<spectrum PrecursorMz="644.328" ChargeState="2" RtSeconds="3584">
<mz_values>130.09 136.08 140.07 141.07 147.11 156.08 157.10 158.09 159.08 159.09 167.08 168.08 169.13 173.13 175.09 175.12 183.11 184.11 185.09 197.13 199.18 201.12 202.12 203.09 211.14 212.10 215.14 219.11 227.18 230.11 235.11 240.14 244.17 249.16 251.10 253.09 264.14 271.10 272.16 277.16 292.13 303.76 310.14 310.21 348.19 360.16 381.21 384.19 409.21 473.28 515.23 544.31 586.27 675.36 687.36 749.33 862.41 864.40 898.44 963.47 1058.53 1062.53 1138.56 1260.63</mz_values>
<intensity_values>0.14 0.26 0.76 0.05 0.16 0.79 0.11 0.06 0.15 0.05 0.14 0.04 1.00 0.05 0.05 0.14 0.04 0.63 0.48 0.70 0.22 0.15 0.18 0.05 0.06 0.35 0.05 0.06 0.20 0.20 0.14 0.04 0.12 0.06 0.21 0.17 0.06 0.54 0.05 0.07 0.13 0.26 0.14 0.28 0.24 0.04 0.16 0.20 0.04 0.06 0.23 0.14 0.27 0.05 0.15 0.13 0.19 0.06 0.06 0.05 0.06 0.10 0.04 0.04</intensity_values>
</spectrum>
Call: QTPVLYAMLDH (0.99)
PTMs: none; Intensity explained: 38%; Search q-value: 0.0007; Organism: Equus caballus; Measured neutral mass: 1286.641 Da; Residues whose order the peaks leave open: Q1-T2, P3-V4
Annotation:
ion	m/z
y1	156.08
y2	271.10
b2-H2O	212.10
int PVL	310.21
y5	586.27
Imm-Y	136.08
int LYA	348.19
y4	515.23
y3	384.19
b2	230.11
y7	862.41
a2	202.12
y2-H2O	253.09
int PVLYA	544.31
b3-NH3	310.14
y6	749.33
y9	1058.53
int PVLY	473.28
int PVLYAM	675.36
b4-NH3	409.21
int MLD	360.16

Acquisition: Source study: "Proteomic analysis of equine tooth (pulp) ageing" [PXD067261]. The biological material was derived from Equus caballus. Label-free proteomics of horse cheek tooth dental pulp to characterise protein changes with ageing and dental disease. Teeth came from mature adult, old healthy and diseased (apical infection) horses, with old healthy teeth as age-matched controls for disease. Experimental condition: material: dental pulp of cheek tooth; extract: guanidine hydrochloride extract. Proteolytic enzyme: trypsin. Mass spectrometer: Q Exactive HF.